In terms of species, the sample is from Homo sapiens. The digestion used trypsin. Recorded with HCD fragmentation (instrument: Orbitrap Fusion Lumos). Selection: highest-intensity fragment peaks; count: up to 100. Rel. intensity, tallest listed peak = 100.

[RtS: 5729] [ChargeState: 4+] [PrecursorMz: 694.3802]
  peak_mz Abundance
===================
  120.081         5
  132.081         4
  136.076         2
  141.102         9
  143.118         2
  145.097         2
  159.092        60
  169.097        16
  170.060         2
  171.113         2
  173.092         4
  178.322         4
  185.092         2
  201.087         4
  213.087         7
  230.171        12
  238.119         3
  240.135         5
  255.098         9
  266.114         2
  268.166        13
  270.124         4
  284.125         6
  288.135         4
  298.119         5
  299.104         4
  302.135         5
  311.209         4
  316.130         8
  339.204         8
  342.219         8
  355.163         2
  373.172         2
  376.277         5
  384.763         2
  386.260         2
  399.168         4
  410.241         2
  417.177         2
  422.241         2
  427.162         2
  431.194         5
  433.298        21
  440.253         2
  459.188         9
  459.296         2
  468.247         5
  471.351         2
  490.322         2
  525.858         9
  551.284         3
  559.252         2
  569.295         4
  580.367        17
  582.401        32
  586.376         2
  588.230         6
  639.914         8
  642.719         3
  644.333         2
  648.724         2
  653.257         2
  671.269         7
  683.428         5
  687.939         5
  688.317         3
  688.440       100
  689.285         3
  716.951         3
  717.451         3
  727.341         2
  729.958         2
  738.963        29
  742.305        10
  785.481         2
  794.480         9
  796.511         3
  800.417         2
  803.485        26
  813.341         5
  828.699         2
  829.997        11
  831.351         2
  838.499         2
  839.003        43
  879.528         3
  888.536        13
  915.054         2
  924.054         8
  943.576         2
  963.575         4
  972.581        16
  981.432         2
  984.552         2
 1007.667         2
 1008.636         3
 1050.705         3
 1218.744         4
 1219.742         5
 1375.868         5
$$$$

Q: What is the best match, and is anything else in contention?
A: (+42.01)-TEWETAAPAVAETPDIK(+229.16)LFGK(+229.16) 0.99

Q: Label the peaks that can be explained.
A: immonium F at 120.081 | AP-CO internal at 141.102 | AV-CO internal at 143.118 | TA-CO internal at 145.097 | immonium W at 159.092 | AP internal at 169.097 | AV internal at 171.113 | TA internal at 173.092 | PD-CO internal at 185.092 | AE internal at 201.087 | PD internal at 213.087 | whole tag at 230.171 | AAP internal at 240.135 | b2-H2O at 255.098 | PAV internal at 268.166 | ETA-H2O internal at 284.125 | EW-CO internal at 288.135 | EW-H2O internal at 298.119 | ETA internal at 302.135 | EW internal at 316.130 | APAV internal at 339.204 | ETAA internal at 373.172 | y1 at 376.277 | WET-H2O internal at 399.168 | WET internal at 417.177 | a3 at 431.194 | y2 at 433.298 | b3 at 459.188 | y8^3+ at 459.296 | PAVAE internal at 468.247 | IK(+229.16) internal at 471.351 | y5^2+ at 525.858 | PAVAET internal at 569.295 | y3 at 580.367 | y6^2+ at 582.401 | DIK(+229.16) internal at 586.376 | b4 at 588.230 | y7^2+ at 639.914 | y14^3+ at 648.724 | b5-H2O at 671.269 | PDIK(+229.16) internal at 683.428 | y8^2+ at 688.440 | b5 at 689.285 | y9-H2O^2+ at 729.958 | y9^2+ at 738.963 | b6-H2O at 742.305 | y10-H2O^2+ at 794.480 | PDIK(+229.16)L internal at 796.511 | y10^2+ at 803.485 | b7-H2O at 813.341 | y11-H2O^2+ at 829.997 | b7 at 831.351 | y11^2+ at 839.003 | y12-H2O^2+ at 879.528 | y12^2+ at 888.536 | y13-H2O^2+ at 915.054 | y13^2+ at 924.054 | PDIK(+229.16)LF internal at 943.576 | y14-H2O^2+ at 963.575 | y14^2+ at 972.581 | b9-H2O at 981.432 | y5 at 1050.705 | y8 at 1375.868

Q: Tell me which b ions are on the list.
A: b3, b4, b5 and b7.

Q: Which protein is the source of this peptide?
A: Small ribosomal subunit protein uS7 (RPS5, P46782), residues 2 to 22.

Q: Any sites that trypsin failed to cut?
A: 1, C-terminal to K17.